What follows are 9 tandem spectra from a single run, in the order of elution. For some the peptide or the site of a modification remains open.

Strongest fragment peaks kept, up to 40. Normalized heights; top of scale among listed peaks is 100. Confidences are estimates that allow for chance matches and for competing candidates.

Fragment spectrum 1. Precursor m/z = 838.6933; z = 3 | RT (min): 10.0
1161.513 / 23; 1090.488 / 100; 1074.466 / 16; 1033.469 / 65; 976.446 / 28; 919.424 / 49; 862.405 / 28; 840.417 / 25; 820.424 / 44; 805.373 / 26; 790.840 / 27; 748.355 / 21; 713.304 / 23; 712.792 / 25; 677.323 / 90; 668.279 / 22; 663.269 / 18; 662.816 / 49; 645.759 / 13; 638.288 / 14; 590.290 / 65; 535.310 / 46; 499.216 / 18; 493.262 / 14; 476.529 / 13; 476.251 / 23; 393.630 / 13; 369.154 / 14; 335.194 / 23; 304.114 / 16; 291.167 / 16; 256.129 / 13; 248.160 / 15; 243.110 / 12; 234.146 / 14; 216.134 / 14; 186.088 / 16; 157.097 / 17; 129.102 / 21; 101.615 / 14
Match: VGGSGGGGHGGGGGGGSSNAGGGGGGASGGGANSK
Certainty: 0.90
Interpreted peaks: 234.146 y2+, 476.251 y5+, 590.290 y7+, 677.323 y8+, 748.355 y9+, 805.373 y10+, 862.405 y11+, 919.424 y12+, 976.446 y13+, 1033.469 y14+, 1090.488 y15+, 638.288 y17++, 157.097 b2+, 712.792 b20++, 216.134 y2-H2O+, 668.279 b19-H2O++, 129.102 a2+, 186.088 int(NA), 243.110 int(NAG)

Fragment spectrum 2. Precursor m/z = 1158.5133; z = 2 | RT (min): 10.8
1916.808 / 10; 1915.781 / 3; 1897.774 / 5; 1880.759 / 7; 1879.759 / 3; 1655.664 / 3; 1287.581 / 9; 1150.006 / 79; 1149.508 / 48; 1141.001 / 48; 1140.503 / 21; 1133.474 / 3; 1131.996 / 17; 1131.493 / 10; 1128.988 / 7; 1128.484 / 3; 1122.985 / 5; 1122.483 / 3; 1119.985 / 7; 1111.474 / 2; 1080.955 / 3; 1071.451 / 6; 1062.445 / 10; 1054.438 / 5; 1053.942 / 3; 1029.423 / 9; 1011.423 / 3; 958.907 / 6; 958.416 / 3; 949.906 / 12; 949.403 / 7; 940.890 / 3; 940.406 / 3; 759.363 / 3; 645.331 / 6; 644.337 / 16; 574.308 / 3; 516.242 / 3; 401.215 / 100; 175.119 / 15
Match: ERDRDNQDREENDKDPER
Certainty: 0.90
Interpreted peaks: 175.119 y1+, 401.215 y3+, 516.242 y4+, 644.337 y5+, 759.363 y6+, 1131.493 y9+, 1287.581 y10+, 1029.423 b8+, 958.416 b15++, 1071.451 b17++, 1011.423 b8-H2O+, 1655.664 b13-NH3+, 1897.774 b15-H2O+, 949.403 b15-H2O++, 949.906 b15-NH3++, 1062.445 b17-H2O++, 1149.508 prec-H2O++, 1150.006 prec-NH3++

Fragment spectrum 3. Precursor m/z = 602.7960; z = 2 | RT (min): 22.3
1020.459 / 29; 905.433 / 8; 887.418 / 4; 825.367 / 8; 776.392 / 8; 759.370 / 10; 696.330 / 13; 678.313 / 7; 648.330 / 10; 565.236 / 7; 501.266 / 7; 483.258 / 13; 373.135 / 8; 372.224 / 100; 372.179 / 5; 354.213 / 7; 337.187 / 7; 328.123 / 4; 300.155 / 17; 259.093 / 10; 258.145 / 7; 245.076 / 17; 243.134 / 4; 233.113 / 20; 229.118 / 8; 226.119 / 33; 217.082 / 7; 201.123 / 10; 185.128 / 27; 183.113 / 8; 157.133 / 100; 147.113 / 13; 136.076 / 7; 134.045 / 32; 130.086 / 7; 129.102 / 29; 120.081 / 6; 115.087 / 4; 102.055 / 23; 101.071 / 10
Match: ALDEQFEPQK
Certainty: 0.99
Interpreted peaks: 147.113 y1+, 372.224 y3+, 501.266 y4+, 648.330 y5+, 776.392 y6+, 905.433 y7+, 1020.459 y8+, 185.128 b2+, 300.155 b3+, 129.102 y1-H2O+, 130.086 y1-NH3+, 258.145 y2-NH3+, 354.213 y3-H2O+, 483.258 y4-H2O+, 759.370 y6-NH3+, 887.418 y7-H2O+, 157.133 a2+, 201.123 int(LD-CO), 217.082 int(DE-CO), 226.119 int(PQ), 229.118 int(LD), 245.076 int(DE), 373.135 int(DEQ), 101.071 immonium Q, 102.055 immonium E, 120.081 immonium F

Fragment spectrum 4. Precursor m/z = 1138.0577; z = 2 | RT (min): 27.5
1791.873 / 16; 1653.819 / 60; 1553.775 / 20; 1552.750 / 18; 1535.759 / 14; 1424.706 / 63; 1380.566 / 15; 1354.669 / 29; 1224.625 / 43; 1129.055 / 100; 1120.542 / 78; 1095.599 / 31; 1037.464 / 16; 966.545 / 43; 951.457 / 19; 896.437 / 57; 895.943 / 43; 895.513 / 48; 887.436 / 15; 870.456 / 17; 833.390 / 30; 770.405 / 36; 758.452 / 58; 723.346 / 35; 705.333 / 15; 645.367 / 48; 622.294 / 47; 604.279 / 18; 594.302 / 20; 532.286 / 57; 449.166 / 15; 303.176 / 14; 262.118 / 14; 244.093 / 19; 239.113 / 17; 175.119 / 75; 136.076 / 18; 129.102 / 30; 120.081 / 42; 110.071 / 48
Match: ENLQHTQAEEEAHLLTQQR
Certainty: 0.99
Interpreted peaks: 175.119 y1+, 303.176 y2+, 532.286 y4+, 645.367 y5+, 758.452 y6+, 895.513 y7+, 966.545 y8+, 1095.599 y9+, 1224.625 y10+, 1424.706 y12+, 1552.750 y13+, 1653.819 y14+, 895.943 y15++, 244.093 b2+, 622.294 b5+, 723.346 b6+, 1535.759 y13-NH3+, 887.436 y15-NH3++, 951.457 y16-NH3++, 604.279 b5-H2O+, 705.333 b6-H2O+, 833.390 b7-H2O+, 594.302 a5+, 1129.055 prec-H2O++, 239.113 int(HT), 110.071 immonium H

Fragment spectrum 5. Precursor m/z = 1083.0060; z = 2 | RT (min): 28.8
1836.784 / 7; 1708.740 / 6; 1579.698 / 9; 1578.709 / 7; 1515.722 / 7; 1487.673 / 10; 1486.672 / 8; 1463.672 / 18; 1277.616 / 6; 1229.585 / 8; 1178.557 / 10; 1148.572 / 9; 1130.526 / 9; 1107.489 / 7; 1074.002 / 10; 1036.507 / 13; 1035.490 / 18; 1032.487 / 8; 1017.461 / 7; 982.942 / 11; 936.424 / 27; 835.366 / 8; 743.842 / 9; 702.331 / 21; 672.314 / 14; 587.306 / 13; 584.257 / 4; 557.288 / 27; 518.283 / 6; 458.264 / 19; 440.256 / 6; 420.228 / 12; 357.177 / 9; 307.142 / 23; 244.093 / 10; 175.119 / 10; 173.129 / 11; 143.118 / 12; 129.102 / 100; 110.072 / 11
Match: SLKEEDGEEIVTYDHLC(+57.02)K
Certainty: 0.99
Interpreted peaks: 307.142 y2+, 420.228 y3+, 557.288 y4+, 672.314 y5+, 835.366 y6+, 936.424 y7+, 1035.490 y8+, 1148.572 y9+, 1277.616 y10+, 1463.672 y12+, 1578.709 y13+, 1836.784 y15+, 982.942 y16++, 458.264 b4+, 587.306 b5+, 702.331 b6+, 1130.526 b10+, 1229.585 b11+, 129.102 y1-H2O+, 440.256 b4-H2O+, 173.129 a2+, 1074.002 prec-H2O++, 110.072 immonium H

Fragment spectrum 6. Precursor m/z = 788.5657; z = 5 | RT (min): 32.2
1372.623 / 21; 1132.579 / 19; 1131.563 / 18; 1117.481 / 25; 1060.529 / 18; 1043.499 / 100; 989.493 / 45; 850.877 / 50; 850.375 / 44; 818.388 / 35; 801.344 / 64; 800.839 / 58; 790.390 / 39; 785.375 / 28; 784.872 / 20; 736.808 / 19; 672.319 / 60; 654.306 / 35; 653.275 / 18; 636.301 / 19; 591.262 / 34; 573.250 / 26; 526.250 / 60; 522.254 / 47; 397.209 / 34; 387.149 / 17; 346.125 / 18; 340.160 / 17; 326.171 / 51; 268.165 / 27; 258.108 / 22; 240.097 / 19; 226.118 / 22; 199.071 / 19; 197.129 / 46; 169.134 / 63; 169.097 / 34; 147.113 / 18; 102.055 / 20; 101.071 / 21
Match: STSEPAVPPEEAEPHTEPEEQVPVEAEPQNIEDEAK
Certainty: 0.60
Interpreted peaks: 147.113 y1+, 591.262 y5+, 818.388 y7+, 1043.499 y9+, 522.254 y9++, 1372.623 y12+, 784.872 y14++, 573.250 b6+, 672.319 b7+, 258.108 b3-H2O+, 387.149 b4-H2O+, 654.306 b7-H2O+, 268.165 int(PAV), 326.171 int(PVE), 340.160 int(PQN), 397.209 int(EPAV), 526.250 int(PVEAE), 653.275 int(PPEEAE), 101.071 immonium Q, 102.055 immonium E, 785.375 y14++ iso1

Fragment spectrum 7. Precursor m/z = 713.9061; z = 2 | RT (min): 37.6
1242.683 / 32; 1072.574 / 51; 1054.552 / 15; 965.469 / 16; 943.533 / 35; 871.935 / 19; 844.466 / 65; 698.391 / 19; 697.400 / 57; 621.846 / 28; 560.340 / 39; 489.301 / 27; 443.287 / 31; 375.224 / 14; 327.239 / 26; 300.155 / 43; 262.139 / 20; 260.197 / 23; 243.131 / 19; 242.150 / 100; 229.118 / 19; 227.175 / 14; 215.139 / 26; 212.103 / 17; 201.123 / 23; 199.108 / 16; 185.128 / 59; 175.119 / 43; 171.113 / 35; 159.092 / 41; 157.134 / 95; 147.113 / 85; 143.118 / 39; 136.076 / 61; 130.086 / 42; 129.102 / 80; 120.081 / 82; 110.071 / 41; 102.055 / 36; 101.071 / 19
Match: ALGLEVFHAGTALK
Certainty: 0.99
Interpreted peaks: 147.113 y1+, 260.197 y2+, 489.301 y5+, 560.340 y6+, 697.400 y7+, 844.466 y8+, 943.533 y9+, 1072.574 y10+, 1242.683 y12+, 621.846 y12++, 185.128 b2+, 242.150 b3+, 129.102 y1-H2O+, 130.086 y1-NH3+, 157.134 a2+, 143.118 int(LG-CO), 171.113 int(LG), 201.123 int(EV-CO), 215.139 int(LE-CO), 229.118 int(EV), 243.131 int(LE), 300.155 int(GLE), 102.055 immonium E, 110.071 immonium H, 120.081 immonium F

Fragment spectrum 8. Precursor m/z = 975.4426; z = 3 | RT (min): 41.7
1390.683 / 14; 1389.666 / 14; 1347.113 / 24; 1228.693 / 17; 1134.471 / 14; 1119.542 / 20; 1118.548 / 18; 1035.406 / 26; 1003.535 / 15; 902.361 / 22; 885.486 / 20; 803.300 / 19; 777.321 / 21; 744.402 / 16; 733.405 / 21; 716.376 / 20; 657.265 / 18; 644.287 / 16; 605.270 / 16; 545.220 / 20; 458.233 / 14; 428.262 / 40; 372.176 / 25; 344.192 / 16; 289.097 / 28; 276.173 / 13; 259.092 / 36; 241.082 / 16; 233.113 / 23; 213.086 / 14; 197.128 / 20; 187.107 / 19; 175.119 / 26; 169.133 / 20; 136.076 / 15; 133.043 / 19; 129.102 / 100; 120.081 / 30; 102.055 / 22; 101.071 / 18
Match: KFPVFNPATEEELC(+57.02)QVEEGDKEDVD
Certainty: 0.90
Interpreted peaks: 233.113 y2+, 605.270 y5+, 777.321 y7+, 1035.406 y9+, 1134.471 y10+, 276.173 b2+, 733.405 b6+, 1389.666 b12+, 716.376 b6-NH3+, 372.176 int(EEL), 101.071 immonium Q, 102.055 immonium E, 120.081 immonium F, 133.043 immonium C(cam)

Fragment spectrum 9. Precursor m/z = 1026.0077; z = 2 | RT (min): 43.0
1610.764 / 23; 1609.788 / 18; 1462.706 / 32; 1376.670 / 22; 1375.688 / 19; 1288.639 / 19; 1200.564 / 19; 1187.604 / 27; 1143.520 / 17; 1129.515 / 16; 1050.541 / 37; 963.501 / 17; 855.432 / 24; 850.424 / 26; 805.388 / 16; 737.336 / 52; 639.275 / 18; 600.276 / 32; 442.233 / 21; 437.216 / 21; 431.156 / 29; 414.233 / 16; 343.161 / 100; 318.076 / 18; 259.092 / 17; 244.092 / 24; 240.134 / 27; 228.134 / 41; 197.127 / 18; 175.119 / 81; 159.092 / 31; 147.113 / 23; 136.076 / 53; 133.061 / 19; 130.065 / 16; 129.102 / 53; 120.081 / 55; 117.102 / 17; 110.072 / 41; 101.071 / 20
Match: VQDVFSSTHSLLHYFDR
Certainty: 0.99
Interpreted peaks: 175.119 y1+, 437.216 y3+, 600.276 y4+, 737.336 y5+, 850.424 y6+, 963.501 y7+, 1050.541 y8+, 1187.604 y9+, 1288.639 y10+, 1375.688 y11+, 1462.706 y12+, 1609.788 y13+, 805.388 y13++, 228.134 b2+, 343.161 b3+, 442.233 b4+, 414.233 a4+, 244.092 int(QD), 101.071 immonium Q, 110.072 immonium H, 120.081 immonium F, 136.076 immonium Y

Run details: Sample source (organism): Homo sapiens. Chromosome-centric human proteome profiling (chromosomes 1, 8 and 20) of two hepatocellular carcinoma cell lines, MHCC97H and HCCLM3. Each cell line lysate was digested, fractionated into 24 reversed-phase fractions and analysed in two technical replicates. Sample conditions: run type: fraction series; strain: MHCC97H; material: cells; health: hepatocellular carcinoma; method: Q Exactive, data-dependent LC-MS/MS. Frag. method: HCD.